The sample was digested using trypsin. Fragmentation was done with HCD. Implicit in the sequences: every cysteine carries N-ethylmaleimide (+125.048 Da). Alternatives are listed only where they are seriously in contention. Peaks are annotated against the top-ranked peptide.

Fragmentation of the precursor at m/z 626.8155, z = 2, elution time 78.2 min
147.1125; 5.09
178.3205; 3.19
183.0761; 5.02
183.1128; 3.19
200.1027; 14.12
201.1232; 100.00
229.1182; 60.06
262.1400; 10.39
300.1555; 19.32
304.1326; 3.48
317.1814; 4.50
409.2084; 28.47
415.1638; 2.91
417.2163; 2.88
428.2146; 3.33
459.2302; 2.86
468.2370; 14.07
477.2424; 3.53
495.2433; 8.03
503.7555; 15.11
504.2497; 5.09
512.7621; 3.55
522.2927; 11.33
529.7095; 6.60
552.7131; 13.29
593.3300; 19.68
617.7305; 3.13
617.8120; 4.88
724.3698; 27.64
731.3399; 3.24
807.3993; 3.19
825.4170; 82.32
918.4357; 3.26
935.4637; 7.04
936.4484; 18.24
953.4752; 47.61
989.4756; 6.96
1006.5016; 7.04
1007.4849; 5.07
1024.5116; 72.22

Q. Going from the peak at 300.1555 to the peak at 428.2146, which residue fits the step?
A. Taking the difference yields 128.0591, in agreement with glutamine (Q), residue mass 128.0586.

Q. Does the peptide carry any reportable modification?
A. No, there is none to report.

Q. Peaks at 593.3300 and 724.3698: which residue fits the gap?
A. Subtraction gives 131.0398, which matches the residue mass of methionine (M) (131.0405).

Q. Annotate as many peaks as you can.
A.
  147.1125 y1 +K
  262.1400 y2 +D
  409.2084 y3 +F
  522.2927 y4 +I
  593.3300 y5 +A
  724.3698 y6 +M
  825.4170 y7 +T
  953.4752 y8 +Q
  477.2424 y8++
  1024.5116 y9 +A
  512.7621 y9++
  229.1182 b2 +DL
  300.1555 b3 +A
  428.2146 b4 +Q
  731.3399 b7 +TMA
  935.4637 y8-H2O
  936.4484 y8-NH3
  468.2370 y8-H2O++
  1006.5016 y9-H2O
  1007.4849 y9-NH3
  503.7555 y9-H2O++
  504.2497 y9-NH3++
  201.1232 a2
  617.8120 p-H2O++
  200.1027 internal AQ
  304.1326 internal TMA
  417.2163 internal TMAI

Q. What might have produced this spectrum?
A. DLAQTMAIFDK [99%]

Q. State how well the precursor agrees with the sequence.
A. The calculated m/z is 626.8157, so the error is -0.4 ppm.

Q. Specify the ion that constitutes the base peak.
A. The ion a2 gives the peak at m/z 201.1232; it corresponds to the first 2 residues (DL), charge 1+, minus CO.

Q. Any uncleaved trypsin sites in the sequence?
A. The peptide contains none.

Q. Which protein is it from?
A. GDP-L-fucose synthase (Rt10032_c12g4728, A0A511KJZ7, Rhodotorula toruloides), residues 55 to 65; number of other genes with the same peptide: 1.